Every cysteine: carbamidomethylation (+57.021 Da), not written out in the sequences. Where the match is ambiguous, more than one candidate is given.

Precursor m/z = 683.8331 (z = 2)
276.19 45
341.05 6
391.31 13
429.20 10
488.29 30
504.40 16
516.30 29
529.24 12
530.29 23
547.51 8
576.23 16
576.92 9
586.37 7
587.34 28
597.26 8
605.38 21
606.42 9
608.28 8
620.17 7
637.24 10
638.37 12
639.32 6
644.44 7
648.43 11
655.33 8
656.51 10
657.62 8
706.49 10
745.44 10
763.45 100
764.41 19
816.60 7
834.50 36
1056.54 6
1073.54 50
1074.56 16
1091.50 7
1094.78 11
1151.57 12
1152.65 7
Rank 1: QSGPYAGTTIDTR
Assignment confidence: very strong
Mods: none
Elemental formula: C57H91N17O22
Protein match: Prostaglandin F2alpha synthase (TCDM_00059, V5BT91)
Protein positions: 214-226
Protein's organism: Trypanosoma cruzi
Order not fixed by the main ion series: P4-Y5, T12-R13
Peak labels: 276.19 -> y2; 391.31 -> y3; 504.40 -> y4; 516.30 -> b5-NH3; 576.23 -> y11(2+) or a6; 586.37 -> b6-H2O; 587.34 -> b6-NH3 or y5-H2O; 605.38 -> y5; 606.42 -> y5+i; 620.17 -> y12(2+); 644.44 -> b7-NH3; 706.49 -> y6; 745.44 -> b8-NH3 or y7-H2O; 763.45 -> y7; 764.41 -> y7+i; 816.60 -> y8-H2O; 834.50 -> y8; 1073.54 -> b11-H2O; 1091.50 -> b11; 1094.78 -> y10; 1151.57 -> y11; 1152.65 -> y11+i

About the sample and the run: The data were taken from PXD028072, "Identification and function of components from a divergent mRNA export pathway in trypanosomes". The sample is from Trypanosoma cruzi Dm28c. Sample conditions: strain: Dm28c; genotype: wild type. For digestion, trypsin was used. Spectra were acquired on LTQ Orbitrap XL ETD. Fragments were measured at unit resolution, so match them within 0.5 m/z.